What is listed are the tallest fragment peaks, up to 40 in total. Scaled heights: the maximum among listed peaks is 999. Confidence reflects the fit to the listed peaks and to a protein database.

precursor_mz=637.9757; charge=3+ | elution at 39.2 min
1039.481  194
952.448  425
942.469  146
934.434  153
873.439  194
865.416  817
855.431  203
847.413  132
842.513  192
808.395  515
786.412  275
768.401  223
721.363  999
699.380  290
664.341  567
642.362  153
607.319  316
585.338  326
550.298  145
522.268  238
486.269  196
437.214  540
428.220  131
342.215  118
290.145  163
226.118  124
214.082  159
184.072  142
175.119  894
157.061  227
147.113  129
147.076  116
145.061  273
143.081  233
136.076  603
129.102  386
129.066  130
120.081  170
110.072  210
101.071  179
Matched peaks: {"y1+": 175.119, "y2+": 290.145, "y3+": 437.214, "y4+": 550.298, "y5+": 607.319, "y6+": 664.341, "y7+": 721.363, "y8+": 808.395, "y9+": 865.416, "y10+": 952.448, "y11+": 1039.481, "b4+": 342.215, "b6+": 486.269, "b7+": 585.338, "b8+": 642.362, "b9+": 699.380, "b10+": 786.412, "b11+": 873.439, "y9-H2O+": 847.413, "y10-H2O+": 934.434, "b3-NH3+": 226.118, "b10-H2O+": 768.401, "b11-H2O+": 855.431, "b11-H2O++": 428.220, "b12-H2O+": 942.469, "int(GS)": 145.061, "Imm-F": 120.081}
ID: KGGVGSVGGSSSSGSGGGIFDR (confidence 0.99)
Modifications: none
Formula: C77H126N26O31
Intensity explained: 75%
Backbone bonds with an ion: 17 of 21
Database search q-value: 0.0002
Neutral mass: 1910.905 Da
Order not shown by the fragments: K1-V4, G5-S6

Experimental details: This one is from Drosophila melanogaster. Digestion of the proteins employed trypsin. Peptides were fragmented with HCD and the spectra were recorded on Q Exactive.